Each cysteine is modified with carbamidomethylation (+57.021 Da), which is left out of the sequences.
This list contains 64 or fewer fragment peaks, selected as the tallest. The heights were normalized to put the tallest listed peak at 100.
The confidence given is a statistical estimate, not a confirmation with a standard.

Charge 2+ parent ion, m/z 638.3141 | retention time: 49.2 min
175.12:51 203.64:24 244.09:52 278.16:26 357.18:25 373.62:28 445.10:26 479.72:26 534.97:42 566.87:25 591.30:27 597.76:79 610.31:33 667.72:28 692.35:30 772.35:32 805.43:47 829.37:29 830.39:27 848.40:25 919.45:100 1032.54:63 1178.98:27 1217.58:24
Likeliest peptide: NEIAETNTLDR (confidence 99%)
Modified residues: none; Elemental formula: C51H86N16O22; Theoretical neutral mass: 1274.6103 Da; Precursor mass error: +2.7 ppm; Intensity explained: 42%; Protein match: Cyclic nucleotide binding protein (aq_2107, O67874)
Annotation:
y1: 175.12
b2: 244.09
b3: 357.18
b7: 772.35
y7-18: 830.39
y7: 848.40
y8: 919.45
y9: 1032.54

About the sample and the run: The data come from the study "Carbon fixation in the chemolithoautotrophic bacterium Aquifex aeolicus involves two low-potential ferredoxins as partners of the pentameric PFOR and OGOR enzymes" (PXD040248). The biological source of the sample is Aquifex aeolicus. Conditions of this sample: strain: VF5; material: cells; medium: SME mineral medium with thiosulfate under H2/CO2; time: late exponential phase; extract: total protein extract (5% SDS), S-Trap digestion. The protein sample was treated with trypsin for digestion. Fragmentation was carried out by HCD, with Q Exactive as the instrument.